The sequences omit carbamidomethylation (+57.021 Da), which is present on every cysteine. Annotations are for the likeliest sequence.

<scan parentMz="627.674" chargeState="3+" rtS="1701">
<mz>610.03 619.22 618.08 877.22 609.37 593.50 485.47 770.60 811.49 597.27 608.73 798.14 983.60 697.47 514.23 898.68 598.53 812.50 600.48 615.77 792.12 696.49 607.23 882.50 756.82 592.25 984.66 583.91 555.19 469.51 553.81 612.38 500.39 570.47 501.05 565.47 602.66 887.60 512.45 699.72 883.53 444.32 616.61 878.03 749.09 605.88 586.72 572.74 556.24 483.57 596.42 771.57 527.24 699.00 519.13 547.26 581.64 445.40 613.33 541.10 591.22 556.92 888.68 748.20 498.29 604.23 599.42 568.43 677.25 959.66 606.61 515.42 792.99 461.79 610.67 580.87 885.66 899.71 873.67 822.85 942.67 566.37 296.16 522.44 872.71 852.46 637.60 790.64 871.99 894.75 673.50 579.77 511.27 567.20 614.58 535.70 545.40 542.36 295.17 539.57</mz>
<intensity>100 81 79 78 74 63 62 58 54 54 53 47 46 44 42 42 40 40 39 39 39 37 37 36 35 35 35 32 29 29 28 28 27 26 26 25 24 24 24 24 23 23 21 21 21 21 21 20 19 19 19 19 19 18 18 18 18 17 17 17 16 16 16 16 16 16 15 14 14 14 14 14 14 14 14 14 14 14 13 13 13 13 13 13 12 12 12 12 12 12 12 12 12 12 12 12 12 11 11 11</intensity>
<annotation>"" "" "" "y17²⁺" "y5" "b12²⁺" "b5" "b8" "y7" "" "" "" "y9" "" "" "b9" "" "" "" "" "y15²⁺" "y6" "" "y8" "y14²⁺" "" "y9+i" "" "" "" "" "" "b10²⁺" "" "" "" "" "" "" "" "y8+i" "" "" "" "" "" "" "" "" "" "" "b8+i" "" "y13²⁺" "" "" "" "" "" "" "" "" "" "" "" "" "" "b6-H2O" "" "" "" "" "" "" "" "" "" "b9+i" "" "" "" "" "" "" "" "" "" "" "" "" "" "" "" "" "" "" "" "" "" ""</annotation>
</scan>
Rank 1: KGLADTALKTADSGYLTR - almost certain
Share of listed intensity explained: 29% | Backbone bonds with an ion: 10 of 17 | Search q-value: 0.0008 | Neutral mass: 1880.000 Da

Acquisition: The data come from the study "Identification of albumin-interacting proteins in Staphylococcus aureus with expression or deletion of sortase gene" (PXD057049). Organism(s): Staphylococcus aureus. The study examines how Staphylococcus aureus forms biofilms in vivo, where albumin is a major matrix component. Proteins from wild-type and sortase A (srtA) deletion mutant cell extracts were pulled down with albumin-conjugated beads, in triplicate, to find cell wall proteins that bind albumin. Conditions of this sample: genotype: srtA deletion; treatment: albumin bait; extract: albumin pull-down. Proteins were digested with trypsin. The instrument in this experiment was LTQ Orbitrap Elite; ions were fragmented by CID. Expect fragment mass errors of up to 0.5 m/z.